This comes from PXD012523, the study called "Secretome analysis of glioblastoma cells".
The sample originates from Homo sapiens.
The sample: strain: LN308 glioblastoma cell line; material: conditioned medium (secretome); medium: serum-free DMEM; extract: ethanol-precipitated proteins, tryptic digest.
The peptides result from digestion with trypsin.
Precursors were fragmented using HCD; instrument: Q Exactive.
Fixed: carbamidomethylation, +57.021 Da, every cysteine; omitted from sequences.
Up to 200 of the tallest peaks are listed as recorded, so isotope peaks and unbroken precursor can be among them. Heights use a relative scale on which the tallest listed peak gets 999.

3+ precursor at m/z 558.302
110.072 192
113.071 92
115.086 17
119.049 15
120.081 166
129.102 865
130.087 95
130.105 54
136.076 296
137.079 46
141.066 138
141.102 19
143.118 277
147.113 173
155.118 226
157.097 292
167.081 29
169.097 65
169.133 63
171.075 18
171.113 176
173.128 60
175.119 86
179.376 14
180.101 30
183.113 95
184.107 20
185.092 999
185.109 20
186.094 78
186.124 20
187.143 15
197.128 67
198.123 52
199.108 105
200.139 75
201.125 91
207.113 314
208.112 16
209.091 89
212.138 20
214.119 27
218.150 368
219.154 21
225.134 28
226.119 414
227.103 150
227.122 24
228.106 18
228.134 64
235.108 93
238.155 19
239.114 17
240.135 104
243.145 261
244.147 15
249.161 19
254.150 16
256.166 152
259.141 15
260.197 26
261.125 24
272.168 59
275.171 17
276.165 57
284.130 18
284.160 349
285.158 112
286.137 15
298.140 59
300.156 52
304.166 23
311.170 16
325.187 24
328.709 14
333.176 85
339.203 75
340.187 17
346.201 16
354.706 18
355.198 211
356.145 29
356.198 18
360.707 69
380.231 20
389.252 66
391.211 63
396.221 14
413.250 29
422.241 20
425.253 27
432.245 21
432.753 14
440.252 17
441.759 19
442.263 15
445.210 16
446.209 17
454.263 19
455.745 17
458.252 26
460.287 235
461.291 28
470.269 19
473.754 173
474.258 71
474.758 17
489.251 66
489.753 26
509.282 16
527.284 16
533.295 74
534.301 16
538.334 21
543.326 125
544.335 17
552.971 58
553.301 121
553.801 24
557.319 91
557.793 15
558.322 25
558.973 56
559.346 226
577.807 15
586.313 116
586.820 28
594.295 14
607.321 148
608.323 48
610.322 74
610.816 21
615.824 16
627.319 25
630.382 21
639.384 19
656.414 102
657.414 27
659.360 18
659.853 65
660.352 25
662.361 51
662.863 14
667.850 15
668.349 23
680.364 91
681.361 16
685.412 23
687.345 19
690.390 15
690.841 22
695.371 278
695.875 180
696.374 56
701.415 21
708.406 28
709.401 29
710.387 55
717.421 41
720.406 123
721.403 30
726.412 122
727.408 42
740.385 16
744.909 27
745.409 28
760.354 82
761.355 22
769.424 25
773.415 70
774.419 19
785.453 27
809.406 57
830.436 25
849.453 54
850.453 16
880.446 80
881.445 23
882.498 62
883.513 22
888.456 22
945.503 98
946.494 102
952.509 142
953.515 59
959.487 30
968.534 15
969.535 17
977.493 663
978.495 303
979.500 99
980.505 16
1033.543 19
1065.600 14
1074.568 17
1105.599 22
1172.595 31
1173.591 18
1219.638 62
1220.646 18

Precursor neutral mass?
The calculation (m/z − 1.00728) × 3 returns 1671.884 Da.

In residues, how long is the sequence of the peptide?
16 residues long.

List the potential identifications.
1. [+26.0157]-TGVAVNKPAEFTVDAK, 85%

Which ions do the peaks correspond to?
147.113 is y1+ | 218.150 is y2+ | 333.176 is y3+ | 432.245 is y4+ | 533.295 is y5+ | 680.364 is y6+ | 809.406 is y7+ | 880.446 is y8+ | 977.493 is y9+ | 489.251 is y9++ | 1105.599 is y10+ | 553.301 is y10++ | 1219.638 is y11+ | 610.322 is y11++ | 659.853 is y12++ | 695.371 is y13++ | 744.909 is y14++ | 773.415 is y15++ | 185.092 is b2+ | 284.160 is b3+ | 355.198 is b4+ | 454.263 is b5+ | 432.753 is b9++ | 129.102 is y1-H2O+ | 130.087 is y1-NH3+ | 200.139 is y2-H2O+ | 201.125 is y2-NH3+ | 208.112 is y4-NH3++ | 662.361 is y6-H2O+ | 959.487 is y9-H2O+ | 167.081 is b2-H2O+ | 340.187 is b7-NH3++ | 157.097 is a2+ | 256.166 is a3+ | 228.134 is internal GVA | 285.158 is internal AVN | 286.137 is internal VDA | 298.140 is internal PAE | 413.250 is internal AVNK | 445.210 is internal PAEF | 120.081 is imm(F) | 130.105 is y1-H2O+ iso1 | 186.094 is b2+ iso1 | 219.154 is y2+ iso1 | 356.198 is b4+ iso1 | 489.753 is y9++ iso1 | 534.301 is y5+ iso1 | 553.801 is y10++ iso1 | 660.352 is y12++ iso1 | 681.361 is y6+ iso1 | 695.875 is y13++ iso1 | 696.374 is y13++ iso2 | 745.409 is y14++ iso1 | 881.445 is y8+ iso1 | 978.495 is y9+ iso1 | 979.500 is y9+ iso2 | 980.505 is y9+ iso3 | 1220.646 is y11+ iso1